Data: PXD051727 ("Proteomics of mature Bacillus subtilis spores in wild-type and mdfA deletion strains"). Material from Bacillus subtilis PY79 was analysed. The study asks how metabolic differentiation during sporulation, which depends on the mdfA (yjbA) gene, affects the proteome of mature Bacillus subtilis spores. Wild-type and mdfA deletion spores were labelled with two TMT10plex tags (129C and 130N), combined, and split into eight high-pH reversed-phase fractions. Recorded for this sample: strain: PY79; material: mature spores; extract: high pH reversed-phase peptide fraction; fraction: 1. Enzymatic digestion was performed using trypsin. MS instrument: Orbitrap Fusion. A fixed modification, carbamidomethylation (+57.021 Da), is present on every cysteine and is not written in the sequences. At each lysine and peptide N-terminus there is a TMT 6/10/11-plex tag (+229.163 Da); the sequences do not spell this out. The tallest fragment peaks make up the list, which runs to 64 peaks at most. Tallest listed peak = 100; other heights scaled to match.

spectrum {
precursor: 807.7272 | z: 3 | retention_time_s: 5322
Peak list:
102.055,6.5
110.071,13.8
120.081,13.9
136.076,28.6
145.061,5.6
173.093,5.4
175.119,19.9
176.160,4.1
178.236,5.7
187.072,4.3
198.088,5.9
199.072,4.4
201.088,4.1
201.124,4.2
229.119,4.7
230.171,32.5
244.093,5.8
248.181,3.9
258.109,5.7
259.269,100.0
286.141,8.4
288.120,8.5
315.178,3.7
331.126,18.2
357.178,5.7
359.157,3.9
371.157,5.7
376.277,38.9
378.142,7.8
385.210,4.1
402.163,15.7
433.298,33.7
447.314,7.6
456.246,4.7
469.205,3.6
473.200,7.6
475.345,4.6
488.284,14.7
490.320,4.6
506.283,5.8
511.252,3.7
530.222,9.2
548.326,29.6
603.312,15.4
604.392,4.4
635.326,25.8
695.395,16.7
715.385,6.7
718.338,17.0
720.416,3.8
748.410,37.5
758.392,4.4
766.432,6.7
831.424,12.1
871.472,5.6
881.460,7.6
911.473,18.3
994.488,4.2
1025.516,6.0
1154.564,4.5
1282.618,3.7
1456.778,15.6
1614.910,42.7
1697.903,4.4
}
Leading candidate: FEELYNETATYIDDLAER
Reliability: confident
Elemental formula: C105[13C]4H162N23[15N]O38
Error: +0.5 ppm
Cleavages seen: 12 of 17
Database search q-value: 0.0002
Protein match: General stress protein 20U (dps, P80879)
Protein positions: 42-59
Taxon: Bacillus subtilis
Measured neutral mass: 2420.160 Da
Order not fixed by the main ion series: F1-E2, T8-T10, L15-E17
Fragment annotation: 102.055 = E immonium, 120.081 = F immonium, 136.076 = Y immonium, 175.119 = y_1, 230.171 = cleaved tag, 488.284 = y_4, 506.283 = b_2, 603.312 = y_5, 635.326 = b_3, 718.338 = y_6, 720.416 = a_4, 748.410 = b_4, 831.424 = y_7, 911.473 = b_5, 994.488 = y_8, 1025.516 = b_6, 1154.564 = b_7